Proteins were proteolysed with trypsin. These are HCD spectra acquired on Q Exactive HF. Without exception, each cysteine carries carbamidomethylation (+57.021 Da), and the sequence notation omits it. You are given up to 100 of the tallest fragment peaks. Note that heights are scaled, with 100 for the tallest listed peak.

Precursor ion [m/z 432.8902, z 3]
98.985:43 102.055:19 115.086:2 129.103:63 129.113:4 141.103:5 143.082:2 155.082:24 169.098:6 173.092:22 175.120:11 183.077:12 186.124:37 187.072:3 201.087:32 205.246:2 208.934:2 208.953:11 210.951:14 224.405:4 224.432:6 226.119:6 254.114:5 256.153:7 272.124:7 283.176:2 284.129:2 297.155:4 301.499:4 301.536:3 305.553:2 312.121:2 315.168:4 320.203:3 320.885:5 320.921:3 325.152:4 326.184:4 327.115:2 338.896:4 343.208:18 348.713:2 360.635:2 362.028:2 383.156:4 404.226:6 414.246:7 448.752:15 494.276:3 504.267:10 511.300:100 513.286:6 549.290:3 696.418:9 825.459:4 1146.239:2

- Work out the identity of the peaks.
  175.120 [y1] | 343.208 [y3] | 414.246 [y4] | 511.300 [y5] | 256.153 [y5^2] | 320.203 [y6^2] | 696.418 [y7] | 348.713 [y7^2] | 825.459 [y8] | 448.752 [y9^2] | 201.087 [b2] | 272.124 [b3] | 326.184 [y3-NH3] | 494.276 [y5-NH3] | 404.226 [y8-H2O^2] | 504.267 [y10-H2O^2] | 183.077 [b2-H2O] | 254.114 [b3-H2O] | 383.156 [b4-H2O] | 102.055 [a1] | 173.092 [a2] | 115.086 [int. AA-CO] | 141.103 [int. PA-CO] | 143.082 [int. AA] | 169.098 [int. PA] | 186.124 [int. GK] | 187.072 [int. EG] | 283.176 [int. GKP] | 297.155 [int. EGK-H2O] | 315.168 [int. EGK] | 129.113 [imm R]

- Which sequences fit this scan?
  EAAEAEGKPAPAR [99%]

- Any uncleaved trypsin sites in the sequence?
  None present.

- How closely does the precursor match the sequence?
  Against the calculated m/z of 432.8896, the error is +1.4 ppm.

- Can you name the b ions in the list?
  b2 and b3.

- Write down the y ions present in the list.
  y1, y3, y4, y5, y6, y7, y8 and y9.